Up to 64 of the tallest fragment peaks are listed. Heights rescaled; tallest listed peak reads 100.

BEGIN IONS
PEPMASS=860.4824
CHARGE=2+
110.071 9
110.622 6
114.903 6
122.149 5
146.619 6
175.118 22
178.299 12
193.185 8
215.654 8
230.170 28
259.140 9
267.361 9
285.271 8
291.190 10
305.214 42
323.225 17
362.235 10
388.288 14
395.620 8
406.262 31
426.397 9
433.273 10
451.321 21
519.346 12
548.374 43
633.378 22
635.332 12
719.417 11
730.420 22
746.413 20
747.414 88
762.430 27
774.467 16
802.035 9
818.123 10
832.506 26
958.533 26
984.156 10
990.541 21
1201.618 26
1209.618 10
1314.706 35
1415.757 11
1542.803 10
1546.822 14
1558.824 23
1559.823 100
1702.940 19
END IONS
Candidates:
- (tmtpro)-TINEVENQVLTR	confident, 99%
Modifications: a TMTpro tag on the N-terminus
Theoretical neutral mass: 1718.9488 Da
Precursor error: +0.9 ppm
Bonds covered: 5 of 11
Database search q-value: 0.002
Observed mass: 1718.950 Da
Order not shown by the fragments: N3-E4, V5-E6, N7-T11
Assignments:
175.12  y1
259.14  y2-NH3
305.21  tag ion
406.26  b1
519.35  b2
730.42  y6
762.43  b4
958.53  y8
990.54  b6
1201.62  y10
1314.71  y11

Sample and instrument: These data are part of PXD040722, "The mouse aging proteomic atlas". Sample source (organism): Mus musculus. Experimental condition: strain: C57BL/6J; genotype: wild type; mixed in run: ages 6, 15, 24 and 30 months. Digestion of the proteins employed trypsin. The instrument used was Orbitrap Fusion Lumos.